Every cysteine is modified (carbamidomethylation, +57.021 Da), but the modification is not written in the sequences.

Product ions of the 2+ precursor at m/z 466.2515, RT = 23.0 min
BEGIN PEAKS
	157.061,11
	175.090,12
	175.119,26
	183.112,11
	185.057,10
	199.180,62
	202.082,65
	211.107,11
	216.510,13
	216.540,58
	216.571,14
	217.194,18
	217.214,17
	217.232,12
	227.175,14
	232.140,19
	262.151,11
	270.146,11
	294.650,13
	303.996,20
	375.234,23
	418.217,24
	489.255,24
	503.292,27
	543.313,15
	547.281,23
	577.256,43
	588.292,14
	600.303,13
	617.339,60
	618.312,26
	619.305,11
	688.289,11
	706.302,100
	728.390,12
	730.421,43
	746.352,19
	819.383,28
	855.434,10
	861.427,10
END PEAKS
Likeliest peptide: SNLNQSIR - 99%
Mods: none | Elemental formula: C37H66N14O14 | Calculated monoisotopic mass: 930.4883 Da | Mass error: +0.2 ppm | Bonds covered: 5 of 7 | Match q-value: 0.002 | Protein match: Prominin 1 b isoform X1 (prom1b, A0AC58H1V2) | Protein positions: 725-732 | Precursor neutral mass: 930.488 Da | Order not fixed by the main ion series: S1-N2, S6-I7
Peaks accounted for: y1 = 175.119 | b2-NH3 = 185.057 | b2 = 202.082 | y3 = 375.234 | y4 = 503.292 | y5-NH3 = 600.303 | y5 = 617.339 | y6 = 730.421

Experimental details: Sample source (organism): Danio rerio. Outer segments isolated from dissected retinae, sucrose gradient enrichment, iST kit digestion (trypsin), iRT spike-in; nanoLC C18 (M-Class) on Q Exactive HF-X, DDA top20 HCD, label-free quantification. Recorded for this sample: material: photoreceptor outer segments (retina); genotype: bbs1 knockout; time: adult, 5 months; extract: sucrose gradient enriched outer segments. The protein sample was treated with trypsin for digestion. The method of fragmentation was HCD.